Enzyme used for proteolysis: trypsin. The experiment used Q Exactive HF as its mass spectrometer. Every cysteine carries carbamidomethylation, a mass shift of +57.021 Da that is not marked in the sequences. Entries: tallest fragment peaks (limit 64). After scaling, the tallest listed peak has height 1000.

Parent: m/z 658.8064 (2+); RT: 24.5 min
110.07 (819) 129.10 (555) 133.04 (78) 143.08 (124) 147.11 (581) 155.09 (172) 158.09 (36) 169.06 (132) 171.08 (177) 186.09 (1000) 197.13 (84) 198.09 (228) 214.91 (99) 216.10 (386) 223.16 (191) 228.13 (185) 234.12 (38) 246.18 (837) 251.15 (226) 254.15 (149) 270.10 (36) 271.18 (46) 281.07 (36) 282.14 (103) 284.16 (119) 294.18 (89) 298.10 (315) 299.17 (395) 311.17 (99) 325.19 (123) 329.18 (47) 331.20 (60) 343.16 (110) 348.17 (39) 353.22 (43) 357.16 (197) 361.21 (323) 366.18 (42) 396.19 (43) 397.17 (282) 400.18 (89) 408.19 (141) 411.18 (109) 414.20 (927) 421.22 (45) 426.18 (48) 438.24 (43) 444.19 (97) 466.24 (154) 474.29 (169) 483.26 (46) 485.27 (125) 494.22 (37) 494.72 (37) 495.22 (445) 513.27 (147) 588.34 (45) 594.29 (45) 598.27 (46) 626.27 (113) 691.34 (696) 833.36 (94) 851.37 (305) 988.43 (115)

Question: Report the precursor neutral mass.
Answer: Using (m/z − 1.00728) × 2, the mass is 1315.598 Da.

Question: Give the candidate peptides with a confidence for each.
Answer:
1. NTLHCPVSCTK - 0.99

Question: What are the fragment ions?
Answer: [(110.07, "immonium H"), (129.10, "y1-H2O"), (133.04, "immonium C(cam)"), (147.11, "y1"), (198.09, "b2-H2O"), (216.10, "b2"), (284.16, "int(PVS)"), (311.17, "b3-H2O"), (329.18, "b3"), (357.16, "int(CPV)"), (408.19, "y3"), (411.18, "int(LHC)"), (438.24, "a4"), (444.19, "int(CPVS)"), (466.24, "b4"), (494.22, "int(HCPV)"), (494.72, "y8²⁺"), (495.22, "y4"), (594.29, "y5"), (598.27, "a5"), (626.27, "b5"), (691.34, "y6"), (833.36, "y7-H2O"), (851.37, "y7"), (988.43, "y8")]

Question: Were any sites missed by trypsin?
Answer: Zero missed sites.

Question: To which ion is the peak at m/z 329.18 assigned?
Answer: m/z 329.18 is b3: the first 3 residues (NTL), charge 1+.

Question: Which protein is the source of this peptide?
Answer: Phosphoacetylglucosamine mutase (PCM1, P38628), residues 364 to 374.